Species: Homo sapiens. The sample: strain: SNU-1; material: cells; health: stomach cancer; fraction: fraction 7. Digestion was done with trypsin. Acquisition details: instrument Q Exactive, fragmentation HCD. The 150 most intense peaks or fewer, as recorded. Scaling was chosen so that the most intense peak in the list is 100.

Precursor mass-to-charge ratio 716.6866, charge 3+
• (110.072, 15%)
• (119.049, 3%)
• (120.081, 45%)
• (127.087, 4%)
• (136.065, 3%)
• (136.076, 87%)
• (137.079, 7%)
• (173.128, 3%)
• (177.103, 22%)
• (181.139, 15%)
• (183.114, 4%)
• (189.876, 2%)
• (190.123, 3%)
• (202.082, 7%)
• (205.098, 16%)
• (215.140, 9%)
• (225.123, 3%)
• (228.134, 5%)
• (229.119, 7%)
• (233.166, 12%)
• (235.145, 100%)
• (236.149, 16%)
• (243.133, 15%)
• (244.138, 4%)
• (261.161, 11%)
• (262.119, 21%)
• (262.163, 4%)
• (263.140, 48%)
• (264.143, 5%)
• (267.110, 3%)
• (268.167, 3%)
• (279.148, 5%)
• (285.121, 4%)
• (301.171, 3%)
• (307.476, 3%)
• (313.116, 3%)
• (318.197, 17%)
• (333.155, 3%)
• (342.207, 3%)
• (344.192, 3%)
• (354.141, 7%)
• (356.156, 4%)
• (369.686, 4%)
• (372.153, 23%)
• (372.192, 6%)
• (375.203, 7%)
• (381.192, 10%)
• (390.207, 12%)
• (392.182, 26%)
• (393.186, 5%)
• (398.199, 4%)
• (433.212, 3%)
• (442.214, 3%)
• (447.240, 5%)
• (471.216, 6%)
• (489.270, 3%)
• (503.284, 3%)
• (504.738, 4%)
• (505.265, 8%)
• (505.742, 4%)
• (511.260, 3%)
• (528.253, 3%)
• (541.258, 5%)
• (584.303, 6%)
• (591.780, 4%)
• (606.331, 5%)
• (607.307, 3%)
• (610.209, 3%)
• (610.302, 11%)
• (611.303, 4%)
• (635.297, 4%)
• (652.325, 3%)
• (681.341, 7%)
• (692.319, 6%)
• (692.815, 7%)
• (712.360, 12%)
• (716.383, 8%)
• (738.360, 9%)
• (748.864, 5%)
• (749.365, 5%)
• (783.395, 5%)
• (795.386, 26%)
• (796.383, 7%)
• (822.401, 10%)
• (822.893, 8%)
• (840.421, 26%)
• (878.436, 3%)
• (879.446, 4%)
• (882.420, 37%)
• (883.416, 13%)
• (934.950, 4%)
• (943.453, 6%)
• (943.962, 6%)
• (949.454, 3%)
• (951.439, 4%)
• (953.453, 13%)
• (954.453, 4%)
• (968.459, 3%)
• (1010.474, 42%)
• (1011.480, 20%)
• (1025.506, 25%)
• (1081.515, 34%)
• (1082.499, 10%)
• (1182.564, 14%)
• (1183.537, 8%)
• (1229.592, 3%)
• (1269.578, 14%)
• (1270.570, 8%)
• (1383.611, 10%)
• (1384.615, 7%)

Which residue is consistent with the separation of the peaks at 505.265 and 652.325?
The residue matching the gap of 147.060 is phenylalanine (F), residue mass 147.068.

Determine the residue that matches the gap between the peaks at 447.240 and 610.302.
The match is tyrosine (Y): gap 163.062, residue mass 163.063.

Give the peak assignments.
181.139 is y1 +R(+6.02) | 318.197 is y2 +H | 447.240 is y3 +E | 610.302 is y4 +Y | 681.341 is y5 +A | 738.360 is y6 +G | 369.686 is y6 2+ | 795.386 is y7 +G | 398.199 is y7 2+ | 882.420 is y8 +S | 953.453 is y9 +A | 1010.474 is y10 +G | 1081.515 is y11 +A | 541.258 is y11 2+ | 1182.564 is y12 +T | 591.780 is y12 2+ | 1269.578 is y13 +S | 635.297 is y13 2+ | 1383.611 is y14 +N | 692.319 is y14 2+ | 748.864 is y15 2+ +L | 822.401 is y16 2+ +F | 943.453 is y18 2+ +EL | 263.140 is b2 +YV | 392.182 is b3 +E | 505.265 is b4 +L | 652.325 is b5 +F | 879.446 is b7 +LN | 301.171 is y2-NH3 | 934.950 is y18-NH3 2+ | 949.454 is b8-NH3 | 235.145 is a2 | 202.082 is int. NS | 215.140 is int. EL-CO | 225.123 is int. EL-H2O | 228.134 is int. LN | 229.119 is int. VE | 233.166 is int. LF-CO | 243.133 is int. EL | 261.161 is int. LF | 267.110 is int. EH | 375.203 is int. FLN | 489.270 is int. VELF | 503.284 is int. ELFL | 110.072 is Imm-H | 120.081 is Imm-F | 136.076 is Imm-Y | 137.079 is Imm-Y iso1 | 236.149 is a2 iso1 | 244.138 is int. EL iso1 | 262.163 is int. LF iso1 | 264.143 is b2 iso1 | 393.186 is b3 iso1 | 611.303 is y4 iso1 | 692.815 is y14 2+ iso1 | 749.365 is y15 2+ iso1 | 796.383 is y7 iso1 | 883.416 is y8 iso1 | 943.962 is y18 2+ iso1 | 954.453 is y9 iso1 | 1011.480 is y10 iso1 | 1270.570 is y13 iso1 | 1384.615 is y14 iso1

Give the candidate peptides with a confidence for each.
YVELFLNSTAGASGGAYEHR(+6.02)
Estimated probability: 99%

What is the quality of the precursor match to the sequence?
Theory gives m/z 716.6866; the error is then 0.0 ppm.